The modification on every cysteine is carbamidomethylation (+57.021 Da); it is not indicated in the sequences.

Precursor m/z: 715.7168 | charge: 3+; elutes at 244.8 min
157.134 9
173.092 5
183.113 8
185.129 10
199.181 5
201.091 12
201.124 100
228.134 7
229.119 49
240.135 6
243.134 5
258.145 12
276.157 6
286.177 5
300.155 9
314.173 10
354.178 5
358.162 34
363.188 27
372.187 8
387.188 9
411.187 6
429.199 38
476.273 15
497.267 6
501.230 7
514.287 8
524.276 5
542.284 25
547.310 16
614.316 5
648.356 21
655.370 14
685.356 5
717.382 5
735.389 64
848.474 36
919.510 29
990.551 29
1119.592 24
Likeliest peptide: DLEALLNSK(ac)EAALSTALSEK (confidence 0.99)
Elemental formula: C92H157N23O35
Calculated monoisotopic mass: 2144.1212 Da
Intensity explained: 93%
Cleavages seen: 15 of 19
Source protein: Prelamin-A/C (LMNA, P02545)
Taxon: Homo sapiens
Measured neutral mass: 2144.129 Da
Residues the ladder does not order: D1-L2, N7-K9, E19-K20
Fragment annotation: 157.13 = int AL-CO; 173.09 = y3-H2O^2; 185.13 = int AL; 201.12 = a2; 228.13 = int LN; 229.12 = b2; 243.13 = int LE; 258.15 = y2-H2O; 276.16 = y2; 286.18 = int TAL; 300.16 = int K(ac)E; 314.17 = int LEA; 354.18 = int NSK(ac)-H2O; 358.16 = b3; 363.19 = y3; 372.19 = int NSK(ac); 387.19 = int SK(ac)E; 411.19 = b4-H2O; 429.20 = b4; 476.27 = y4; 501.23 = int NSK(ac)E; 514.29 = a5; 524.28 = b5-H2O; 542.28 = b5; 547.31 = y5; 648.36 = y6; 655.37 = b6; 717.38 = y7-H2O; 735.39 = y7; 848.47 = y8; 919.51 = y9; 990.55 = y10; 1119.59 = y11

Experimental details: Source organism: Homo sapiens. Conditions of this sample: material: cell line; strain: CAOV3. Proteolysis: trypsin. Precursor fragmentation: HCD.